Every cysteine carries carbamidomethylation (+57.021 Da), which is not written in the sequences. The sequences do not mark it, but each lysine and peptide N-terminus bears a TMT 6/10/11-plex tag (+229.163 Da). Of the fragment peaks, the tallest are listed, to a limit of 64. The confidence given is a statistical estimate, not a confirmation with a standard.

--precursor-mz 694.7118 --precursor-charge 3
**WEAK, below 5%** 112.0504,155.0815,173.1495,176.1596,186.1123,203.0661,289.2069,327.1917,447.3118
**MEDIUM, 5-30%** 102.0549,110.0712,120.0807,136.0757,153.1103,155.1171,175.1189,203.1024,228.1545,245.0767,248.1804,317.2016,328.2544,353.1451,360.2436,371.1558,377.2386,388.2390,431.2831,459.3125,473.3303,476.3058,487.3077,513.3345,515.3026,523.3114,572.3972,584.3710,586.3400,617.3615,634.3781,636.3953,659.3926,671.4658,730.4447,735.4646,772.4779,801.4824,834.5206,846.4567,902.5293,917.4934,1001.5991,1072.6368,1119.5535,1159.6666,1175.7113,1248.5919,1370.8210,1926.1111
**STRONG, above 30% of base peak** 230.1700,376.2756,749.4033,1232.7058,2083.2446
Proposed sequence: FVGTDPASDEVVLM(ox)K
Probability: 0.99
Mods: oxidation on M14 | Elemental formula: C87[13C]8H154N18[15N]2O29S | Calculated monoisotopic mass: 2081.1120 Da | Precursor error: +0.7 ppm | Intensity explained: 37% | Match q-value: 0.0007 | Protein: Golgi-specific brefeldin A-resistance guanine nucleotide exchange factor 1 (GBF1, Q92538) | Protein's organism: Homo sapiens | Measured neutral mass: 2081.114 Da | Order not shown by the fragments: G3-T4, S8-D9
What each peak is: 102.0549: imm(E), 120.0807: imm(F), 230.1700: tag ion, 371.1558: int(GTDP), 376.2756: y(1), 377.2386: b(1), 459.3125: y(2)-CH4SO, 476.3058: b(2), 523.3114: y(2), 572.3972: y(3)-CH4SO, 634.3781: b(4), 636.3953: y(3), 671.4658: y(4)-CH4SO, 735.4646: y(4), 749.4033: b(5), 846.4567: b(6), 917.4934: b(7), 1119.5535: b(9), 1248.5919: b(10)

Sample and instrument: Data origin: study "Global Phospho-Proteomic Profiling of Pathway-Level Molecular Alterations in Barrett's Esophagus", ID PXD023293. The sample was taken from Homo sapiens. The sample: material: esophageal biopsy; multiplexed: Barrett's esophagus, paired adjacent normal and non-Barrett's control biopsies. Digestion of the proteins employed trypsin. The instrument used was Q Exactive HF-X. Note that fragments of known charge are reported as if singly charged.